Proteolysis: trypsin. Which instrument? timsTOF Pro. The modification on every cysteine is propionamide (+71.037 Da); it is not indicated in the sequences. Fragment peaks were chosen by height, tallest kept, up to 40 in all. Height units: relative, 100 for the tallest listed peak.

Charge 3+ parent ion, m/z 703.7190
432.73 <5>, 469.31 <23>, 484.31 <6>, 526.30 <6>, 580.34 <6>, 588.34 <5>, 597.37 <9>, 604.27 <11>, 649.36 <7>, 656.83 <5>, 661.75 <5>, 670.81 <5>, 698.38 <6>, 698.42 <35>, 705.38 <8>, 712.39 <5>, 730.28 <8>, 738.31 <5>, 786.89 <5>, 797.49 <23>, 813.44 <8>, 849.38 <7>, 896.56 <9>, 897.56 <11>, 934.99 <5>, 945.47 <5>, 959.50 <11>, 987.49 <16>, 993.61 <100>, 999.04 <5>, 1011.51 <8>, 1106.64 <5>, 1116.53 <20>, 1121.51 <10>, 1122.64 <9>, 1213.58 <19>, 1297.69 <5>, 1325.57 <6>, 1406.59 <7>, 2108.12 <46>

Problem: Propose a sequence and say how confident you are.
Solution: IKELNNTCEPVVTQPKPK
Confidence: 99%

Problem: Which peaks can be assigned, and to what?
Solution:
- y4+, 469.31
- b4+, 484.31
- b5-H2O+, 580.34
- y5+, 597.37
- b11++, 656.83
- y6+, 698.42
- b6+, 712.39
- y7+, 797.49
- b7+, 813.44
- y8+, 896.56
- a8+, 959.50
- b8+, 987.49
- y9+, 993.61
- b9+, 1116.53
- y10+, 1122.64
- b10+, 1213.58